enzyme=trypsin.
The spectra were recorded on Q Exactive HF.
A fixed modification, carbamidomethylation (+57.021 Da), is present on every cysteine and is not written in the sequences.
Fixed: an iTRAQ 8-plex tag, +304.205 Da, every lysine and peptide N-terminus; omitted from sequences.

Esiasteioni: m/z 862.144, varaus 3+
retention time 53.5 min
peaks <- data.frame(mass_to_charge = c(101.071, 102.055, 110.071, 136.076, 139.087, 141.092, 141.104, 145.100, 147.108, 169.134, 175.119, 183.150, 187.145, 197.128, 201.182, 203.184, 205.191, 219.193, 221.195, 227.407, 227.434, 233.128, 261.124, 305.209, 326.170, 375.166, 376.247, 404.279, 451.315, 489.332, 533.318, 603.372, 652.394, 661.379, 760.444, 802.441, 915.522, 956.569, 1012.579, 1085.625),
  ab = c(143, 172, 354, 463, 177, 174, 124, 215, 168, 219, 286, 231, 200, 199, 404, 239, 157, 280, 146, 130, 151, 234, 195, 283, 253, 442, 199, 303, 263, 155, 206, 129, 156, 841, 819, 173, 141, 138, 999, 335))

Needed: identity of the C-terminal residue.
Arginine, i.e. R.

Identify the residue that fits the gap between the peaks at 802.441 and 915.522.
The residue mass of leucine or isoleucine (L/I) is 113.084, which matches the gap of 113.081.

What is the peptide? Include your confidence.
VEQVPVEPYNIPLSQAEVIR
Assignment confidence: 99%

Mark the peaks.
175.12: y1
802.44: y7
915.52: y8
1012.58: y9
404.28: b1
533.32: b2
661.38: b3
760.44: b4
956.57: b6
1085.63: b7
169.13: VP-CO internal
197.13: VP internal
233.13: PY-CO internal
261.12: PY internal
326.17: PVE internal
375.17: PYN internal
101.07: immonium Q
102.06: immonium E
136.08: immonium Y

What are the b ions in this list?
b1, b2, b3, b4, b6 and b7.